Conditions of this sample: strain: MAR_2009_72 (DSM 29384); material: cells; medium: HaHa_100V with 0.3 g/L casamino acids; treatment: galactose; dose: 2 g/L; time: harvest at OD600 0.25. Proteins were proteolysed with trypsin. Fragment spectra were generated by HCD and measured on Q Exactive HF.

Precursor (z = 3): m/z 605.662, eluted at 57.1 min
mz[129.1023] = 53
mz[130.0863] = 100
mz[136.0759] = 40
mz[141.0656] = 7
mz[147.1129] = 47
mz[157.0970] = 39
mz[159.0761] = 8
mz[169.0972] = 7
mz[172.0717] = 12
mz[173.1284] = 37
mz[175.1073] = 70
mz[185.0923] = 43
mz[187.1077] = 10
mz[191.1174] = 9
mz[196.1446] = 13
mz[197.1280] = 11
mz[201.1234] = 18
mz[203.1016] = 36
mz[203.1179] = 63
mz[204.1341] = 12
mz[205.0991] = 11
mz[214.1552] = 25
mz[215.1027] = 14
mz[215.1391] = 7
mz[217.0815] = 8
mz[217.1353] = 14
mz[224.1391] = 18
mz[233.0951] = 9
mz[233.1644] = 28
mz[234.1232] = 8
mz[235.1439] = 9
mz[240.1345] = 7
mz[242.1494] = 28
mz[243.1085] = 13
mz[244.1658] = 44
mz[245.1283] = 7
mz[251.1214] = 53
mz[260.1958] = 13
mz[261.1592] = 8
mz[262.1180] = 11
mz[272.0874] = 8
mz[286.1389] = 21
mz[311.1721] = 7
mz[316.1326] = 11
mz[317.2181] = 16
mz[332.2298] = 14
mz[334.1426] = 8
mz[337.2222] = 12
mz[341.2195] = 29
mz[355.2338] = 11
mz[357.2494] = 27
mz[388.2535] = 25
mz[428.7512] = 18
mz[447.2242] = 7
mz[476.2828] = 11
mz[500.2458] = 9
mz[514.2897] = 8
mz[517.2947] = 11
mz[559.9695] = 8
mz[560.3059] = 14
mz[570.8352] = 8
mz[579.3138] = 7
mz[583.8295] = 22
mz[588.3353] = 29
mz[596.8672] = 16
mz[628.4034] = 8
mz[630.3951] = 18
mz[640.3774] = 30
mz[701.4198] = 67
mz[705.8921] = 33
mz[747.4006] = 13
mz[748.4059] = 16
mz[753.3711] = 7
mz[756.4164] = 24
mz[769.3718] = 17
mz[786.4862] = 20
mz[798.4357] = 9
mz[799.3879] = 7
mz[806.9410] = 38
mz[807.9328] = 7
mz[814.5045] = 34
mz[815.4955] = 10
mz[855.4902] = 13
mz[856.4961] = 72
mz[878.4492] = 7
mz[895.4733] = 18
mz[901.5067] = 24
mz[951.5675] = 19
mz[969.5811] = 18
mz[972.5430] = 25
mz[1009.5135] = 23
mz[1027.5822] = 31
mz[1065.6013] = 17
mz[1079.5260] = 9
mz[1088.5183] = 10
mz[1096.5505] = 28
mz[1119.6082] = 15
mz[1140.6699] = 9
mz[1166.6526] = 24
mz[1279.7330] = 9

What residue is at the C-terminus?
That is lysine (K).

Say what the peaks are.
- y1 +K, 147.1129
- y2 +L, 260.1958
- y3 +G, 317.2181
- y4 +A, 388.2535
- y5 +E, 517.2947
- y6 +A, 588.3353
- y7 +L, 701.4198
- y8 +I, 814.5045
- y9 +H, 951.5675
- y9++, 476.2828
- y10 +N, 1065.6013
- y11 +T, 1166.6526
- y11++, 583.8295
- y12 +L, 1279.7330
- y12++, 640.3774
- y13++ +M, 705.8921
- y14++ +T, 756.4164
- y15++ +T, 806.9410
- b2 +TT, 203.1016
- y1-H2O, 129.1023
- y1-NH3, 130.0863
- y15-NH3++, 798.4357
- b2-H2O, 185.0923
- b3-H2O, 286.1389
- b10-H2O, 1096.5505
- a2, 175.1073
- int(AGL), 242.1494
- int(TTM-H2O), 316.1326
- int(TTM), 334.1426
- int(TTML), 447.2242

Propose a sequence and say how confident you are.
TTTTMLTNHILAEAGLK (near certain)

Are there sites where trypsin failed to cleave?
Count: 0.